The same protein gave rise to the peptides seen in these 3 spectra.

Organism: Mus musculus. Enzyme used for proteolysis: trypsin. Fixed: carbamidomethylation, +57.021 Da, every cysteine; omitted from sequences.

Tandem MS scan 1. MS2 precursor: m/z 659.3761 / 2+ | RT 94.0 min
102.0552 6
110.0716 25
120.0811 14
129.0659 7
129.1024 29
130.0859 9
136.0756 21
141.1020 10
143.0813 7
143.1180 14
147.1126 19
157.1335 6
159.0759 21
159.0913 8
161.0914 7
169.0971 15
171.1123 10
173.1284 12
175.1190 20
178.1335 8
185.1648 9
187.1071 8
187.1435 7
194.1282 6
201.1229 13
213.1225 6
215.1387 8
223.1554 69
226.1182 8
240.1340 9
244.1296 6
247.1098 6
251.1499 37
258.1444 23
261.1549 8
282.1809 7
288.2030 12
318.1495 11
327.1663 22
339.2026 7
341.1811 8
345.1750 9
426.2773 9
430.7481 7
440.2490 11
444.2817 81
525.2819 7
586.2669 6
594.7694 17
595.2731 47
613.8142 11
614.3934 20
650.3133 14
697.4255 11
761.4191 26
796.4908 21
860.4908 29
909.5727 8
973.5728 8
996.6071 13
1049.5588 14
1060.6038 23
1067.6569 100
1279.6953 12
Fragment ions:
147.1126: y_1 +K
444.2817: y_4 +PTV
761.4191: y_7 +M(+15.99)GI
860.4908: y_8 +V
430.7481: y_8++
973.5728: y_9 +I
1060.6038: y_10 +S
159.0759: b_2 +TG
258.1444: b_3 +V
345.1750: b_4 +S
129.1024: y_1-H2O
130.0859: y_1-NH3
697.4255: y_7-CH4SO
796.4908: y_8-CH4SO
909.5727: y_9-CH4SO
996.6071: y_10-CH4SO
240.1340: b_3-H2O
327.1663: b_4-H2O
440.2490: b_5-H2O
226.1182: GVS-H2O internal
244.1296: GVS internal
318.1495: M(+15.99)GI internal
Peptide call: TGVSIVM(+15.99)GIPTVK
Match confidence: firm, 99%

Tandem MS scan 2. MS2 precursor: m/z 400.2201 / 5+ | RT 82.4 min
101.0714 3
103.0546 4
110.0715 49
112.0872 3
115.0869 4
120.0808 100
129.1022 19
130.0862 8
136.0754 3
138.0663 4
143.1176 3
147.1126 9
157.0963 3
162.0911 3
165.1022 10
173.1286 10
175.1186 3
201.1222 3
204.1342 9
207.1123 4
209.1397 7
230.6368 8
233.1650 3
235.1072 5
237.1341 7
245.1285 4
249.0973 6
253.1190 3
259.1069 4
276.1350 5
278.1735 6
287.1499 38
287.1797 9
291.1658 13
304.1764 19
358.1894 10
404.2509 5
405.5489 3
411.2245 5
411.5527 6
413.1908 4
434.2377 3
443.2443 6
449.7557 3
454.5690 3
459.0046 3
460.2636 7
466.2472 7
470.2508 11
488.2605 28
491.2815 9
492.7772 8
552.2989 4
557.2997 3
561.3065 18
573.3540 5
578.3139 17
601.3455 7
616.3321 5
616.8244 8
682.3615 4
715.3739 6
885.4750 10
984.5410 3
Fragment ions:
147.1126: y_1 +K
204.1342: y_2 +G
291.1658: y_3 +S
404.2509: y_4 +L
491.2815: y_5 +S
578.3139: y_6 +S
715.3739: y_7 +H
358.1894: y_7++
885.4750: y_9 +GL
443.2443: y_9++
984.5410: y_10 +V
492.7772: y_10++
561.3065: y_11++ +H
466.2472: y_13+++ +FQ
304.1764: b_2 +FR
488.2605: b_4 +PS
601.3455: b_5 +L
129.1022: y_1-H2O
130.0862: y_1-NH3
434.2377: y_9-H2O++
552.2989: y_11-H2O++
616.3321: y_12-H2O++
616.8244: y_12-NH3++
287.1499: b_2-NH3
470.2508: b_4-H2O
460.2636: a_4
573.3540: a_5
157.0963: VG internal
173.1286: SL-CO internal
201.1222: SL internal
209.1397: HV-CO internal
237.1341: HV internal
276.1350: FQ internal
413.1908: FQH internal
101.0714: Imm-Q
110.0715: Imm-H
112.0872: Imm-R-NH3
120.0808: Imm-F
Peptide call: FRPSLFQHVGLHSSLSGK
Match confidence: firm, 99%

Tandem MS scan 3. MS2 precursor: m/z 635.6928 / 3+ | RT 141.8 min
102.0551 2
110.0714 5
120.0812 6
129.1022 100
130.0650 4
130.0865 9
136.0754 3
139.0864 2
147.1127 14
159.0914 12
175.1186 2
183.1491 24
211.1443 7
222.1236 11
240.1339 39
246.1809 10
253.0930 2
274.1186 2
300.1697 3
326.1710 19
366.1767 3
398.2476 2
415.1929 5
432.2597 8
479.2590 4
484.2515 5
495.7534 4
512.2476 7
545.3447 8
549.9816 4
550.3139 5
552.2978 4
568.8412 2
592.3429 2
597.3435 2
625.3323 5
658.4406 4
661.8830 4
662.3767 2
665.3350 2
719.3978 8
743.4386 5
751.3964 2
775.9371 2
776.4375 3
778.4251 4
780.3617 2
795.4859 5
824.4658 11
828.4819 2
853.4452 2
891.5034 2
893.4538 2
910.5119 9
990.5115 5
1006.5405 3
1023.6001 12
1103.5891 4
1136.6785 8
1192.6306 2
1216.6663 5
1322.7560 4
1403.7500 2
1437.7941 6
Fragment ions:
147.1127: y_1 +K
246.1809: y_2 +V
432.2597: y_3 +W
545.3447: y_4 +L
795.4859: y_6 +HI
398.2476: y_6++
910.5119: y_7 +D
1023.6001: y_8 +L
1136.6785: y_9 +L
568.8412: y_9++
1322.7560: y_10 +W
661.8830: y_10++
1437.7941: y_11 +D
719.3978: y_11++
775.9371: y_12++ +I
824.4658: y_13++ +P
549.9816: y_13+++
129.1022: y_1-H2O
130.0865: y_1-NH3
240.1339: b_2-H2O
102.0551: a_1
326.1710: PID internal
366.1767: LDH internal
479.2590: LLDH internal
512.2476: PIDW internal
550.3139: HILW internal
625.3323: PIDWL internal
110.0714: Imm-H
159.0914: Imm-W
776.4375: y_12++ 13C
Peptide call: EKPIDWLLDHILWVK
Match confidence: firm, 99%

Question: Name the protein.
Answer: Alpha-1,3-mannosyl-glycoprotein 4-beta-N-acetylglucosaminyltransferase A (Mgat4a, Q812G0).

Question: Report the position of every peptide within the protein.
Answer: TGVSIVMGIPTVK (133-145), EKPIDWLLDHILWVK (318-332), FRPSLFQHVGLHSSLSGK (354-371).

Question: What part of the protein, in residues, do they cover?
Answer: They account for 46 of the protein's 535 residues (9%).